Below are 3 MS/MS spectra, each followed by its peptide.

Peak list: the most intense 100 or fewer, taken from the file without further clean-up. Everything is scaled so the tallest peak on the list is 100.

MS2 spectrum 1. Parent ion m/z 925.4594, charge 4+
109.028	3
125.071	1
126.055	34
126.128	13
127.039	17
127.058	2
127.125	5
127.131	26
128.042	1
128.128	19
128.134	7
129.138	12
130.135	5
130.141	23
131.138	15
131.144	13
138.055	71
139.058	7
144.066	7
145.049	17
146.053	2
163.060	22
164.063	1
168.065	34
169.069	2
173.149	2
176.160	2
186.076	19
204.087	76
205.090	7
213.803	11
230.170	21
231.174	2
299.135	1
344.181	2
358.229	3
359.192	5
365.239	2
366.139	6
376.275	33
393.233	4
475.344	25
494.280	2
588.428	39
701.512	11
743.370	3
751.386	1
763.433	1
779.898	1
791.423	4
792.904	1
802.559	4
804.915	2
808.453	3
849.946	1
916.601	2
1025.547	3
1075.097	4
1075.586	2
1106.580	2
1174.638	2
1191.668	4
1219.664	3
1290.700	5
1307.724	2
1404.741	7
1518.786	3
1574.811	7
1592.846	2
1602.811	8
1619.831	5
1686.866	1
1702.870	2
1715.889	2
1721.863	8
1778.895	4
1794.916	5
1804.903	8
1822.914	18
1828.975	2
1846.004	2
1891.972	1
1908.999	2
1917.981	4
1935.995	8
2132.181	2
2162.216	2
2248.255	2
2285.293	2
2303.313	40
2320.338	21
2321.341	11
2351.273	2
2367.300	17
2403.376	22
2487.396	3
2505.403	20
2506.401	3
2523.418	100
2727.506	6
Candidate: [TMT6plex]-YTGTRPSNLAN[Glycan:HexNAc2Hex6]NTILVK[TMT6plex]
Conf.: 90%
Other candidates: n/a
Precursor error: +0.3 ppm; Intensity explained: 67%; Residues whose order the peaks leave open: G3-R5, P6-N8
Peak identities: 2523.418 (Y1) | 204.087 (ox HexNAc) | 138.055 (ox HexNAc fragment) | 588.428 (y3) | 168.065 (ox HexNAc-2H2O) | 376.275 (y1) | 127.131 (reporter) | 475.344 (y2) | 130.141 (reporter) | 2320.338 (Y0) | 230.170 (whole tag) | 128.128 (reporter) | 186.076 (ox HexNAc-H2O) | 131.138 (reporter) | 131.144 (reporter) | 126.128 (reporter) | 129.138 (reporter) | 701.512 (y4) | 2321.341 (Y0 iso1) | 1602.811 (b13-NH3) | 205.090 (ox HexNAc iso1) | 128.134 (reporter) | 1404.741 (b11) | 144.066 (ox HexNAc fragment) | 139.058 (ox HexNAc fragment iso1) | 366.139 (ox HexHexNAc) | 130.135 (reporter) | 127.125 (reporter) | 1619.831 (b13) | 1290.700 (b10) | 1191.668 (a9) | 791.423 (b5-NH3) | 393.233 (b1) | 802.559 (y5) | 808.453 (b5) | 1518.786 (b12) | 1219.664 (b9) | 169.069 (ox HexNAc-2H2O iso1) | 1846.004 (b15) | 494.280 (b2) | 1715.889 (b14-NH3) | 1828.975 (b15-NH3) | 916.601 (y6) | 1106.580 (b8) | 231.174 (whole tag iso1) | 365.239 (a1) | 751.386 (b12-NH3++) | 299.135 (internal PSN)

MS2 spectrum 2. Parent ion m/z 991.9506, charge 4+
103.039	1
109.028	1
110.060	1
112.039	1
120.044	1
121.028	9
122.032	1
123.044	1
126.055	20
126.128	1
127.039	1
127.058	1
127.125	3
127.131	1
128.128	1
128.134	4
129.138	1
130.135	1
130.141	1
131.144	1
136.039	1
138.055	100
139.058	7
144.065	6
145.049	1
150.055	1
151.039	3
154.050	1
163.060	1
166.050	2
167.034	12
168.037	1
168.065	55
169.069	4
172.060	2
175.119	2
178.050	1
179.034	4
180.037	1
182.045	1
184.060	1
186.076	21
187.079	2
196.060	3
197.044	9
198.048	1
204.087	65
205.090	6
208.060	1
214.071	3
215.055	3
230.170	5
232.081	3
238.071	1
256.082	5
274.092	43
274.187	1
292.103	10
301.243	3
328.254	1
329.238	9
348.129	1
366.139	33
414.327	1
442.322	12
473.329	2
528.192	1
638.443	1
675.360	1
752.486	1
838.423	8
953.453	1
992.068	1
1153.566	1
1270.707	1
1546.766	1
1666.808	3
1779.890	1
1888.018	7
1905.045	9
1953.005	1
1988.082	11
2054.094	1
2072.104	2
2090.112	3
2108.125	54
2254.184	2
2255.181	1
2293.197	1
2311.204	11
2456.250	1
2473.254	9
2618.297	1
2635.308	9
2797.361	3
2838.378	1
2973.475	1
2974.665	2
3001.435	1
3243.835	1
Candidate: [TMT6plex]-VLPVN[Glycan:HexNAc4Hex5Fuc1NeuAc1]VTDYC[Carbamidomethyl]QLVR
Conf.: 90%
Other candidates: n/a
Precursor error: -0.2 ppm; Intensity explained: 78%; Protein: Fibrillin-1 (FBN1, P35555); Protein's organism: Homo sapiens; Residues whose order the peaks leave open: P3-V4, N5-D8, Y9-V13
Peak identities: 138.055 (ox HexNAc fragment) | 204.087 (ox HexNAc) | 168.065 (ox HexNAc-2H2O) | 2108.125 (Y1) | 274.092 (ox NeuAc-H2O) | 366.139 (ox HexHexNAc) | 186.076 (ox HexNAc-H2O) | 442.322 (b2) | 2311.204 (Y2) | 292.103 (ox NeuAc) | 2635.308 (Y4) | 329.238 (b1) | 1905.045 (Y0) | 2473.254 (Y3) | 838.423 (y6) | 139.058 (ox HexNAc fragment iso1) | 144.065 (ox HexNAc fragment) | 205.090 (ox HexNAc iso1) | 230.170 (whole tag) | 128.134 (reporter) | 169.069 (ox HexNAc-2H2O iso1) | 2797.361 (Y5) | 127.125 (reporter) | 301.243 (a1) | 175.119 (y1) | 2254.184 (Y1+Fuc) | 187.079 (ox HexNAc-H2O iso1) | 129.138 (reporter) | 528.192 (ox Hex2HexNAc) | 638.443 (b4) | 128.128 (reporter) | 126.128 (reporter) | 127.131 (reporter) | 131.144 (reporter) | 130.135 (reporter) | 130.141 (reporter) | 2255.181 (Y1+Fuc iso1)

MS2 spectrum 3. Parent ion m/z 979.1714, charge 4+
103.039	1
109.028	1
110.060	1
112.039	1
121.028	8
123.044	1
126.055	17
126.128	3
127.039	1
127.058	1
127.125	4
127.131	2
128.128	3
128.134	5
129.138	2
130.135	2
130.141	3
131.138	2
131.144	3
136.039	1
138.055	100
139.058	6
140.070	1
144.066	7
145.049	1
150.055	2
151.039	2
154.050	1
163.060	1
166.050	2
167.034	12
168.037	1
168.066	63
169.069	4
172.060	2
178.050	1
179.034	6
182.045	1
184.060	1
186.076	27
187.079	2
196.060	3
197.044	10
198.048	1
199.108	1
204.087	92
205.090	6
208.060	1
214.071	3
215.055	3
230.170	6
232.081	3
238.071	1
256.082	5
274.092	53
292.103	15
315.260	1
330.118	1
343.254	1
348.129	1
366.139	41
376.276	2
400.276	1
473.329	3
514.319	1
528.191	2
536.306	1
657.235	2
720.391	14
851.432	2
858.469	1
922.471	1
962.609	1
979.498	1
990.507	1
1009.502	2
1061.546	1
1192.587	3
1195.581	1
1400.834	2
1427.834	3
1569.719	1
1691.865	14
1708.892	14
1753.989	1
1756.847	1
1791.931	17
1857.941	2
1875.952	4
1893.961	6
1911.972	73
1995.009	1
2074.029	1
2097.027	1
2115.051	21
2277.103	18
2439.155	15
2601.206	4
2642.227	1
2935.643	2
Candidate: [TMT6plex]-LGN[Glycan:HexNAc4Hex5NeuAc2]WSAMPSC[Carbamidomethyl]K[TMT6plex]
Conf.: 90%
Other candidates: n/a
Precursor error: -0.0 ppm; Intensity explained: 80%; Protein: Beta-2-glycoprotein 1 (APOH, P02749); Protein's organism: Homo sapiens; Residues whose order the peaks leave open: G2-N3, P8-S9
Peak identities: 138.055 (ox HexNAc fragment) | 204.087 (ox HexNAc) | 1911.972 (Y1) | 168.066 (ox HexNAc-2H2O) | 274.092 (ox NeuAc-H2O) | 366.139 (ox HexHexNAc) | 186.076 (ox HexNAc-H2O) | 2115.051 (Y2) | 2277.103 (Y3) | 2439.155 (Y4) | 292.103 (ox NeuAc) | 720.391 (y4) | 1708.892 (Y0) | 144.066 (ox HexNAc fragment) | 205.090 (ox HexNAc iso1) | 230.170 (whole tag) | 139.058 (ox HexNAc fragment iso1) | 128.134 (reporter) | 127.125 (reporter) | 2601.206 (Y5) | 169.069 (ox HexNAc-2H2O iso1) | 131.144 (reporter) | 126.128 (reporter) | 128.128 (reporter) | 130.141 (reporter) | 129.138 (reporter) | 1009.502 (y7) | 376.276 (y1) | 851.432 (y5) | 130.135 (reporter) | 528.191 (ox Hex2HexNAc) | 127.131 (reporter) | 131.138 (reporter) | 657.235 (ox HexHexNAcNeuAc) | 187.079 (ox HexNAc-H2O iso1) | 922.471 (y6) | 343.254 (b1) | 536.306 (y2) | 1195.581 (y8)

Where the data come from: Origin (species): Homo sapiens. The digesting enzyme was trypsin. Instrument of acquisition: Q Exactive HF-X. Fragments with a clear isotope pattern were recalculated as singly charged ions.